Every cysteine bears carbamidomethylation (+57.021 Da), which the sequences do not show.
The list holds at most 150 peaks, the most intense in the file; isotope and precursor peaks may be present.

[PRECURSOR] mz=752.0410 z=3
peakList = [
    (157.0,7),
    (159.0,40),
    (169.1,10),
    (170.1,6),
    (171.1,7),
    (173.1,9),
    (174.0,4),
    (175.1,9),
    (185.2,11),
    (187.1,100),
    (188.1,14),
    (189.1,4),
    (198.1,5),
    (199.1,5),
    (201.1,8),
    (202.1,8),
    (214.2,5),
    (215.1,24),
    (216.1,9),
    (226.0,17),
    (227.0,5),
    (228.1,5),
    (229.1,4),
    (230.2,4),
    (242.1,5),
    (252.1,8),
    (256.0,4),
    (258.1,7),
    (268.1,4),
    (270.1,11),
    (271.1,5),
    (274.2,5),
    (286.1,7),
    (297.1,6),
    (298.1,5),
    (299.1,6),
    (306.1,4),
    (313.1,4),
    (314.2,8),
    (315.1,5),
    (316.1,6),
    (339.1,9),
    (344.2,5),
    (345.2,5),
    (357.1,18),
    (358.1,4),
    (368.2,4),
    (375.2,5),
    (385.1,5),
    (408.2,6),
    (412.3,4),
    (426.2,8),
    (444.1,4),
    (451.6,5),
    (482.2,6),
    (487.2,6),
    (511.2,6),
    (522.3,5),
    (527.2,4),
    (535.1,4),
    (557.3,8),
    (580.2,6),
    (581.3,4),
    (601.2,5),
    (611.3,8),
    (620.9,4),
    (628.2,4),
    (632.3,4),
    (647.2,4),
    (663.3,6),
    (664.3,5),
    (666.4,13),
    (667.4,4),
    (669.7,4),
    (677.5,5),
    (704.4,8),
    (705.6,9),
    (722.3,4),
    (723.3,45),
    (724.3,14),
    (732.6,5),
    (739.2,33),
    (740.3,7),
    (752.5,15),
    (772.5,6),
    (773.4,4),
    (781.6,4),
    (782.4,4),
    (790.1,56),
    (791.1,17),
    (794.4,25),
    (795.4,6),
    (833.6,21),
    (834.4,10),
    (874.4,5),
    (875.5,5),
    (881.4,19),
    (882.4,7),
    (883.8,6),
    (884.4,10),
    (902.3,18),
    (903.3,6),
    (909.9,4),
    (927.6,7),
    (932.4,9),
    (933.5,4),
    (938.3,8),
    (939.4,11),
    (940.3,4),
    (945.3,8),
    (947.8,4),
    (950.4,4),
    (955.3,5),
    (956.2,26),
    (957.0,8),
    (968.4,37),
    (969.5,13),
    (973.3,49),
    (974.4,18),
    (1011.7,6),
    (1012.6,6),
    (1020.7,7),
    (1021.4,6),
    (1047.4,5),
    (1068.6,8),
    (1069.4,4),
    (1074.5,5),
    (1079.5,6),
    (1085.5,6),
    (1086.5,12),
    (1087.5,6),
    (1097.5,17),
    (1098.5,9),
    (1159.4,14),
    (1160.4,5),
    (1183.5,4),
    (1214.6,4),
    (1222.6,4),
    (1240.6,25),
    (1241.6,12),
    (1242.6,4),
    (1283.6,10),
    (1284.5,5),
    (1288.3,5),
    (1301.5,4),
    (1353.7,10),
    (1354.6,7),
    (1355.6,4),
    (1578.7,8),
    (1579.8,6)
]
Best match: DVEGSTSPQIGDK(+8)VEFSISDK(+8), confident, 99%
Chemical formula: C83[13C]12H152N20[15N]4O38
Error: +1.3 ppm
Intensity explained: 28%
Cleavages seen: 13 of 20
Protein: Cold shock domain-containing protein E1 (CSDE1, O75534)
Protein's organism: Homo sapiens
Precursor neutral mass: 2253.101 Da
Order not shown by the fragments: D1-V2, S5-S7, P8-Q9, V14-E15, S17-I18, D20-K21
Peak identities: a2 = 187.1, b2 = 215.1, y2 = 270.1, a3 = 316.1, b3 = 344.2, y3 = 357.1, y3 isotope = 358.1, y5 = 557.3, y11²⁺ = 620.9, y12²⁺ = 677.5, y6 = 704.4, y14²⁺ = 790.1, y15²⁺ or y7 = 833.6, y17²⁺ = 927.6, y8 = 932.4, y8 isotope = 933.5, y18²⁺ = 956.2, y9 = 1068.6, y9 isotope = 1069.4, y10 = 1183.5, y11 = 1240.6, y11 isotope = 1241.6, y12 = 1353.7, y12 isotope = 1354.6, y14 = 1578.7, y14 isotope = 1579.8

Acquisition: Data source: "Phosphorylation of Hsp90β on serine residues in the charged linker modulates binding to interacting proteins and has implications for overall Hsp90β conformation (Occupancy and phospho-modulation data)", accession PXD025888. Sample source (organism): Homo sapiens. Note that the instrument was Orbitrap Fusion. Fragments were measured at unit resolution, so match them within 0.5 m/z.